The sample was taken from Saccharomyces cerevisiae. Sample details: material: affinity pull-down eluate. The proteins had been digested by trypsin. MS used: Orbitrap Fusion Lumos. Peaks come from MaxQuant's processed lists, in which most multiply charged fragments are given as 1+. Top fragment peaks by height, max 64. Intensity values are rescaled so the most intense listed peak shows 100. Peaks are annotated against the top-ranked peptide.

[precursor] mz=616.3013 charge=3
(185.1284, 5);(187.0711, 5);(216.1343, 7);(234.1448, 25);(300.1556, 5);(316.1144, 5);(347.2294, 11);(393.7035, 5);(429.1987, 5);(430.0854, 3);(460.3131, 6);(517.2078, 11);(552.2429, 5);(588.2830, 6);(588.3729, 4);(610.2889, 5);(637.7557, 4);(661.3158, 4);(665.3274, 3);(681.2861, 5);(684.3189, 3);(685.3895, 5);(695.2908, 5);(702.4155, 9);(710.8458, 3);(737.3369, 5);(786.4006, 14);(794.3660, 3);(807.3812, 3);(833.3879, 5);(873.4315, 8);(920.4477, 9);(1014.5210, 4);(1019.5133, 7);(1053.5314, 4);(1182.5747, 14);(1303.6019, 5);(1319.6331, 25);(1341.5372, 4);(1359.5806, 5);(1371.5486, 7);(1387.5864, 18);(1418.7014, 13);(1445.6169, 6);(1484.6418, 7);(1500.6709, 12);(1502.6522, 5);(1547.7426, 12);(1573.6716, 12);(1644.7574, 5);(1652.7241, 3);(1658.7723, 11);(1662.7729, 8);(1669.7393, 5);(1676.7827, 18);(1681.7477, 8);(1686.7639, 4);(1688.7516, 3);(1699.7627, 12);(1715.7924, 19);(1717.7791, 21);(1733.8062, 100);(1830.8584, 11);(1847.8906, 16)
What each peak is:
b(2)	185.1284
y(2)-H2O	216.1343
y(2)	234.1448
y(12)-H2O(2+)	665.3274
y(6)	684.3189
b(16)(2+)	807.3812
y(8)	920.4477
y(9)	1019.5133
y(16)-H2O	1644.7574
y(16)	1662.7729
y(17)-H2O	1715.7924
y(17)	1733.8062
Sequences that fit:
* LASGGNDNVVHVYEGTSK 0.90
Modifications: none
Monoisotopic mass: 1845.8857 Da
Mass error: -2.0 ppm
Intensity explained: 32%
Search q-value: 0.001
Taxon: Saccharomyces cerevisiae
Order not shown by the fragments: S3-V9, H11-V12, Y13-T16, S17-K18